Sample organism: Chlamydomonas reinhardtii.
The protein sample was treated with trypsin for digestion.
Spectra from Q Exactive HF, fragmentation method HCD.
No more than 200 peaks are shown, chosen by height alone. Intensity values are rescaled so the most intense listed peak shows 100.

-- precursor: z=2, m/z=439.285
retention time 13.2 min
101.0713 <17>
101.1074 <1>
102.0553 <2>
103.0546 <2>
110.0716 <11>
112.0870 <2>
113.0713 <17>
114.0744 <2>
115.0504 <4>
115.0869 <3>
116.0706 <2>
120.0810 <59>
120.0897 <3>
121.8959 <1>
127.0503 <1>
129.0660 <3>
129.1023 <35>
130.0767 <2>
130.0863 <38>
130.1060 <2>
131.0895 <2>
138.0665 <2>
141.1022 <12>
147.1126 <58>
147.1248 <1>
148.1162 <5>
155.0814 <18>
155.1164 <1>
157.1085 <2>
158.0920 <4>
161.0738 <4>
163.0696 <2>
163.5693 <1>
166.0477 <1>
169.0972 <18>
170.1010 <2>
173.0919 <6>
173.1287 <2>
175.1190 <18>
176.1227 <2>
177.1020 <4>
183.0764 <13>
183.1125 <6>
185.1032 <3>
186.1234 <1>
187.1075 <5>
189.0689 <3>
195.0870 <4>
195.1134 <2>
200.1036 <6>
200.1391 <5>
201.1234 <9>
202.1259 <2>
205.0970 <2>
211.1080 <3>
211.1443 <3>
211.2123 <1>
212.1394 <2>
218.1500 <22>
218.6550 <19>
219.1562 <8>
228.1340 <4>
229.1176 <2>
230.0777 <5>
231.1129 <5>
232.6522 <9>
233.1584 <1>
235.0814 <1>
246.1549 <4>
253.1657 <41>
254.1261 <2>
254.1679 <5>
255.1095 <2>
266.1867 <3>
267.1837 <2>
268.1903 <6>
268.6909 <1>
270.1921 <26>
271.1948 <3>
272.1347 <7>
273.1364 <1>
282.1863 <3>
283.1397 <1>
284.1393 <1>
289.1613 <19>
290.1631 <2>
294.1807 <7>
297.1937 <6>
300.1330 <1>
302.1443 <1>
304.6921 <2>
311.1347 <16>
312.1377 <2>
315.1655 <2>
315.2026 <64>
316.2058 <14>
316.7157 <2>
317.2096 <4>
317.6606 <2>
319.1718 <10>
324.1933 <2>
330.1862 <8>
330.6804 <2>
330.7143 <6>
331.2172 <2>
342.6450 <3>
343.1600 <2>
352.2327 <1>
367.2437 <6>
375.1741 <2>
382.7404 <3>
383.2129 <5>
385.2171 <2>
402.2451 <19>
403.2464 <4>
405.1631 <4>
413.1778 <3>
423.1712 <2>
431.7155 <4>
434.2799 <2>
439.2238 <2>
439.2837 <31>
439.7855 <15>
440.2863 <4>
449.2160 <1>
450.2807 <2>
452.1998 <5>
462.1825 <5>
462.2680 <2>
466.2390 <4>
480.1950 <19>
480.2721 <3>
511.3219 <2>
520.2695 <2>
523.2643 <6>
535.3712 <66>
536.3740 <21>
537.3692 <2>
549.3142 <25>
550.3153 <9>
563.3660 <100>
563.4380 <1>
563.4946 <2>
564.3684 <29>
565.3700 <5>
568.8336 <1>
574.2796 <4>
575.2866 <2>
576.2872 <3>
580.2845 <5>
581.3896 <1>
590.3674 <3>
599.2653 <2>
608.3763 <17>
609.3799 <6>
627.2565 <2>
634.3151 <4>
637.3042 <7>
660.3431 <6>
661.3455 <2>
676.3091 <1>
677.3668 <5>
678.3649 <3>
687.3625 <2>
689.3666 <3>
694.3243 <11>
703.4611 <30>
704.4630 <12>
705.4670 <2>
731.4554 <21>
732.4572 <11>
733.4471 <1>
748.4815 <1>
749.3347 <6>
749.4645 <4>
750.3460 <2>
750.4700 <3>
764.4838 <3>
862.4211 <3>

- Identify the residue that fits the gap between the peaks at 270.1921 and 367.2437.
  The step is 97.0516; proline (P) has residue mass 97.0528 and matches it.

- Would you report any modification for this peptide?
  No reportable modification.

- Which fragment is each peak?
  147.1126 is y1, 218.1500 is y2, 315.2026 is y3, 511.3219 is y5, 608.3763 is y6, 304.6921 is y6^2, 764.4838 is y7, 382.7404 is y7^2, 270.1921 is b2, 367.2437 is b3, 232.6522 is b4^2, 563.3660 is b5, 282.1863 is b5^2, 330.7143 is b6^2, 731.4554 is b7, 129.1023 is y1-H2O, 130.0863 is y1-NH3, 200.1391 is y2-H2O, 201.1234 is y2-NH3, 297.1937 is y3-H2O, 253.1657 is b2-NH3, 535.3712 is a5, 703.4611 is a7, 439.2837 is parent^2, 294.1807 is int(PPV), 450.2807 is int(RPPV), 462.2680 is int(PPVPA), 101.1074 is Imm-K, 112.0870 is Imm-R-NH3, 130.1060 is y1-H2O M+1, 131.0895 is y1-NH3 M+1, 148.1162 is y1 M+1, 202.1259 is y2-NH3 M+1, 254.1679 is b2-NH3 M+1, 271.1948 is b2 M+1, 316.2058 is y3 M+1, 317.2096 is y3 M+2, 331.2172 is b6^2 M+1, 439.7855 is parent^2 M+1, 440.2863 is parent^2 M+2, 536.3740 is a5 M+1, 564.3684 is b5 M+1, 565.3700 is b5 M+2, 609.3799 is y6 M+1, 704.4630 is a7 M+1, 705.4670 is a7 M+2, 732.4572 is b7 M+1

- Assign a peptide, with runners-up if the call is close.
  IRPPVPAK, 99%

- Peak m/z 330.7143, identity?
  m/z 330.7143: b6^2, the first 6 residues (IRPPVP), charge 2+.

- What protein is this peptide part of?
  Uncharacterized protein (CHLRE_09g393954v5, A8J098), residues 83 to 90.

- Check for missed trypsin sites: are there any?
  There are none.